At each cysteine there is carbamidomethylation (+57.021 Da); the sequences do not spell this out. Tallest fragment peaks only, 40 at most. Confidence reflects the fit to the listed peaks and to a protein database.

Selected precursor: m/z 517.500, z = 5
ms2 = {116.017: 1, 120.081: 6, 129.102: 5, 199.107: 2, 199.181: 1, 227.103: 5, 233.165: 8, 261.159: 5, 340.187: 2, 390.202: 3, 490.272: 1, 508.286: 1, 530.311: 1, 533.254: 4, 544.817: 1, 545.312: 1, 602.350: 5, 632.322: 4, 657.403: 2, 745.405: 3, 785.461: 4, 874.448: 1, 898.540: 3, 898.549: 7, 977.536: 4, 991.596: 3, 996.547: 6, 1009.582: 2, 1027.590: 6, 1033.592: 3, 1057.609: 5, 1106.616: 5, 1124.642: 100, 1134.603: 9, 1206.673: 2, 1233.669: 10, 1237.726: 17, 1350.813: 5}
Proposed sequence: FLEVIKPFCVILPEIQKPERK
Reliability: 99%
Calculated mass: 2582.4658 Da; Intensity explained: 82%; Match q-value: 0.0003; Measured neutral mass: 2582.464 Da
Interpreted peaks:
m/z 657.403: y5
m/z 785.461: y6 +Q
m/z 898.549: y7 +I
m/z 1027.590: y8 +E
m/z 1124.642: y9 +P
m/z 1237.726: y10 +L
m/z 1350.813: y11 +I
m/z 261.159: b2 +FL
m/z 390.202: b3 +E
m/z 602.350: b5 +VI
m/z 1134.603: b9
m/z 1233.669: b10 +V
m/z 129.102: y1-H2O
m/z 1009.582: y8-H2O
m/z 233.165: a2
m/z 199.107: int(PE-CO)
m/z 227.103: int(PE)
m/z 340.187: int(LPE)
m/z 533.254: int(KPFC)
m/z 120.081: immonium F

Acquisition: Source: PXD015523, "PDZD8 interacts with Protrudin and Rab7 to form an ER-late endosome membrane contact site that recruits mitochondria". Sample species: Homo sapiens. Recorded for this sample: strain: HCT116; material: cells; treatment: DSP crosslinking; extract: immunoprecipitation, on-bead tryptic digest. For digestion, trypsin was used. Instrument | Q Exactive Plus. The peak lists were processed by MaxQuant, which moves fragments of known charge to their 1+ m/z.